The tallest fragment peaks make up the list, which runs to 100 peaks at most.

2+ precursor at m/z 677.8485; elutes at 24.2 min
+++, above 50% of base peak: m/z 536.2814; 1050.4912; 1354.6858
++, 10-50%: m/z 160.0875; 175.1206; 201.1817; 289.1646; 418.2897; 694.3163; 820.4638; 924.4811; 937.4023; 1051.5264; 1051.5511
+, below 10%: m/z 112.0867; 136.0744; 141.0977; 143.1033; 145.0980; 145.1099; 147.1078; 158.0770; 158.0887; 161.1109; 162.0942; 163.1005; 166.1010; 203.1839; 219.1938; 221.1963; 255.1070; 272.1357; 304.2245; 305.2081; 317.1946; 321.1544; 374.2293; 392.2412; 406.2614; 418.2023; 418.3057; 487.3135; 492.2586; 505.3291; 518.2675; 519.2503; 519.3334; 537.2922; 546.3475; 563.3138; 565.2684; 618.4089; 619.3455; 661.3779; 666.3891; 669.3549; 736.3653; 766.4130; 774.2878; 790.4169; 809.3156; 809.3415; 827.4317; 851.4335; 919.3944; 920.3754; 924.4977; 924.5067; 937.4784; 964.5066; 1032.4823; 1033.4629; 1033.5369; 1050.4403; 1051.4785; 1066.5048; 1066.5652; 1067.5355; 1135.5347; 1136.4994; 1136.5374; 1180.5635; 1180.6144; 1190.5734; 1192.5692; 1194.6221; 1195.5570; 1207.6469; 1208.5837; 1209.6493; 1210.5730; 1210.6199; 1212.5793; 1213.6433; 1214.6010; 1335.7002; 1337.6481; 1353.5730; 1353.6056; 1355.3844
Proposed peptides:
#1 (+304.21)-LQDEFENR	near certain
Molecular formula: C51[13C]7H91N16[15N]O20
Error: -0.5 ppm
Cleavages seen: 7 of 7
Protein match: Eukaryotic translation initiation factor 4 gamma 2 (Eif4g2, Q62448)
Observed mass: 1353.682 Da
Residues whose order the peaks leave open: none
Interpreted peaks:
immonium R-NH3: 112.09
y1-NH3: 158.09
y1: 175.12
y2-NH3: 272.14
y2: 289.16
tag ion: 305.21
y3: 418.20
b1: 418.29
b2: 546.35
y4: 565.27
b3: 661.38
y5: 694.32
b4: 790.42
y6: 809.34
y7-H2O: 919.39
y7-NH3: 920.38
y7: 937.40
b5: 937.48
b7: 1180.56
precursor: 1354.69
Probable co-eluting peptide: (+304.21)-SLLSDPTYR [z=2] - b2 505.33, y4 536.28, b3 618.41, b5 820.46, y8 964.51

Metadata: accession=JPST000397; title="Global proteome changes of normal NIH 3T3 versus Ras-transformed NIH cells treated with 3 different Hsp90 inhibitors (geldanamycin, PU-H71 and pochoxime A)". Organism of origin: Mus musculus. Sample details: material: cultured fibroblast cells; time: 24 h treatment; medium: DMEM with 10% fetal bovine serum; mixed in run: normal NIH-3T3 and Ras-transformed NIH-3T3 cells treated with vehicle (DMSO), geldanamycin, PU-H71 or pochoxime A. The peptides come from proteins digested with trypsin. The data come from TripleTOF 5600.